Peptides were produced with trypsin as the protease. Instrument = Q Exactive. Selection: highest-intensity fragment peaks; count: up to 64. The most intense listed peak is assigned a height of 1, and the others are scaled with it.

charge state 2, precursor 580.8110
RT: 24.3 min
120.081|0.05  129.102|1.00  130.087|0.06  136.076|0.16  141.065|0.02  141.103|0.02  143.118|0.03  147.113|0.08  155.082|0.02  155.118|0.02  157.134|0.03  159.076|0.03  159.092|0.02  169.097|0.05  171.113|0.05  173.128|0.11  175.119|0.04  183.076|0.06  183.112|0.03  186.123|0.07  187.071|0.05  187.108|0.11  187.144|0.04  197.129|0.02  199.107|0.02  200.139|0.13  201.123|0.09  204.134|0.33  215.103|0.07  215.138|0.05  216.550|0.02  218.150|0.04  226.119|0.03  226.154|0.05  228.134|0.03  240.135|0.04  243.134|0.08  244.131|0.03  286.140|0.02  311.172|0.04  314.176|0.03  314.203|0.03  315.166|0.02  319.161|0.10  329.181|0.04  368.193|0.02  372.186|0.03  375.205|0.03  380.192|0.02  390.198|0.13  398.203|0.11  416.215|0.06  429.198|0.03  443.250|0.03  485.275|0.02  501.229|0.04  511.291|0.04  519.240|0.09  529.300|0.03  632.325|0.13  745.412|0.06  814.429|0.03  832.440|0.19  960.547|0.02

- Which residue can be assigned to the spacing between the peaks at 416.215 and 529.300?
  Taking the difference yields 113.085, in agreement with leucine or isoleucine (L/I), residue mass 113.084.

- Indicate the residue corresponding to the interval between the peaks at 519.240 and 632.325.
  Gap: 113.085 | Match: leucine or isoleucine (L/I) | Residue mass: 113.084

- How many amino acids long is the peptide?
  11 residues long.

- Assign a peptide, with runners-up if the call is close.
  (ac)-SAKSILEADGK, 0.99

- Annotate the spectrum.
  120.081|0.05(?)  129.102|1.00(y1-H2O)  130.087|0.06(y1-NH3)  136.076|0.16(?)  141.065|0.02(?)  141.103|0.02(?)  143.118|0.03(?)  147.113|0.08(y1)  155.082|0.02(?)  155.118|0.02(?)  157.134|0.03(?)  159.076|0.03(?)  159.092|0.02(?)  169.097|0.05(?)  171.113|0.05(?)  173.128|0.11(?)  175.119|0.04(?)  183.076|0.06(b2-H2O)  183.112|0.03(?)  186.123|0.07(y2-H2O)  187.071|0.05(?)  187.108|0.11(y2-NH3)  187.144|0.04(?)  197.129|0.02(?)  199.107|0.02(?)  200.139|0.13(?)  201.123|0.09(?)  204.134|0.33(y2)  215.103|0.07(?)  215.138|0.05(?)  216.550|0.02(?)  218.150|0.04(?)  226.119|0.03(?)  226.154|0.05(?)  228.134|0.03(?)  240.135|0.04(?)  243.134|0.08(?)  244.131|0.03(?)  286.140|0.02(?)  311.172|0.04(b3-H2O)  314.176|0.03(?)  314.203|0.03(?)  315.166|0.02(?)  319.161|0.10(y3)  329.181|0.04(b3)  368.193|0.02(?)  372.186|0.03(y4-H2O)  375.205|0.03(?)  380.192|0.02(?)  390.198|0.13(y4)  398.203|0.11(b4-H2O)  416.215|0.06(b4)  429.198|0.03(int. LEAD)  443.250|0.03(int. SILE)  485.275|0.02(?)  501.229|0.04(y5-H2O)  511.291|0.04(b5-H2O)  519.240|0.09(y5)  529.300|0.03(b5)  632.325|0.13(y6)  745.412|0.06(y7)  814.429|0.03(y8-H2O)  832.440|0.19(y8)  960.547|0.02(?)

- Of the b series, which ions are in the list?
  b3, b4 and b5.

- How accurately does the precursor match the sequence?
  Using the theoretical m/z of 580.8115, one obtains an error of -0.9 ppm.

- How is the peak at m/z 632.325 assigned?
  Ion: y6. m/z: 632.325. Corresponds to the last 6 residues (LEADGK), charge 1+.

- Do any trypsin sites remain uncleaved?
  Uncut after K3; total 1.